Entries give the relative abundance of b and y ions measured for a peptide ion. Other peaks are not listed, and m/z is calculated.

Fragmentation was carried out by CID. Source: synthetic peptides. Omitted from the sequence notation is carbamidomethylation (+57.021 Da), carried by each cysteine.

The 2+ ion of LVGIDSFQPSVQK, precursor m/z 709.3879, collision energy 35
213.16  4 (b2)
270.18  9 (b3)
275.17  6 (y2)
343.70  1 (y6++)
374.24  4 (y3)
383.27  8 (b4)
461.27  4 (y4)
498.29  10 (b5)
518.26  4 (y9++)
558.32  100 (y5)
574.80  5 (y10++)
585.32  5 (b6)
603.31  18 (y11++)
652.85  15 (y12++)
686.38  27 (y6)
732.39  7 (b7)
833.45  16 (y7)
860.45  36 (b8)
920.48  25 (y8)
957.50  4 (b9)
1035.51  61 (y9)
1044.54  2 (b10)
1143.60  9 (b11)
1148.59  2 (y10)
1205.62  38 (y11)
1271.66  8 (b12)

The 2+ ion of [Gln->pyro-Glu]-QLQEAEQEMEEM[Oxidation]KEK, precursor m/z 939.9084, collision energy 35
276.16  6 (y2)
353.18  75 (b3)
404.25  13 (y3)
470.71  5 (y7++)
482.22  84 (b4)
551.29  30 (y4)
553.26  70 (b5)
599.26  10 (y9++)
663.78  22 (y10++)
680.33  42 (y5)
682.30  45 (b6)
699.30  52 (y11++)
763.82  24 (y12++)
802.33  3 (b13++)
809.37  55 (y6)
810.36  26 (b7)
827.85  9 (y13++)
866.86  8 (b14++)
884.39  5 (y14++)
1069.45  67 (y8)
1070.45  32 (b9)
1197.51  100 (y9)
1199.49  13 (b10)
1326.56  64 (y10)
1328.53  5 (b11)
1397.59  32 (y11)
1475.57  1 (b12)
1526.63  9 (y12)
1603.66  5 (b13)
1732.70  24 (b14)

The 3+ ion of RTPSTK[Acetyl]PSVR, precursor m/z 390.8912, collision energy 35
229.64  30 (y4++)
314.69  5 (y5++)
357.20  39 (b6++)
361.22  2 (y3)
365.22  4 (y6++)
405.73  1 (b7++)
442.24  2 (b4)
458.27  100 (y4)
507.78  2 (y9++)
543.29  3 (b5)
628.38  1 (y5)
713.39  9 (b6)